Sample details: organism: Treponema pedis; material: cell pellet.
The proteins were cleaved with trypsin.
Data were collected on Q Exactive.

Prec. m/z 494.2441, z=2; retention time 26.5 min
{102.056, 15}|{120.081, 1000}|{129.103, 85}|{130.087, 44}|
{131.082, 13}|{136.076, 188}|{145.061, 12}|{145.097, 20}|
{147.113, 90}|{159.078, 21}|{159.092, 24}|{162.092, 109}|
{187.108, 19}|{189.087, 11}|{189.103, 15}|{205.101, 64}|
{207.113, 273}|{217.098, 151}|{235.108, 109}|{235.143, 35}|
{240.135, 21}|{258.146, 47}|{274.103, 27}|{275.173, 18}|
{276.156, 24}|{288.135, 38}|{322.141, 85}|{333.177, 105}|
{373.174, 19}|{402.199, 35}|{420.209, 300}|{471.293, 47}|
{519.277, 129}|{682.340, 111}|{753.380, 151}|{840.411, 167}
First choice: FSAYVSGEK
Certainty: 99%
Modifications: none
Mass error: +2.8 ppm
Matched intensity: 90%
From protein: Protease 2 (ptrB, S5ZKZ4)
Protein positions: 258-266
Order taken from the database: none
Annotation: 147.113 [y1], 276.156 [y2], 333.177 [y3], 420.209 [y4], 519.277 [y5], 682.340 [y6], 753.380 [y7], 840.411 [y8], 235.108 [b2], 129.103 [y1-H2O], 130.087 [y1-NH3], 258.146 [y2-H2O], 402.199 [y4-H2O], 217.098 [b2-H2O], 288.135 [b3-H2O], 207.113 [a2], 131.082 [int(SA-CO)], 145.061 [int(SG)], 159.078 [int(SA)], 187.108 [int(VS)], 274.103 [int(SGE)], 322.141 [int(SAY)], 373.174 [int(VSGE)], 102.056 [imm(E)], 120.081 [imm(F)], 136.076 [imm(Y)]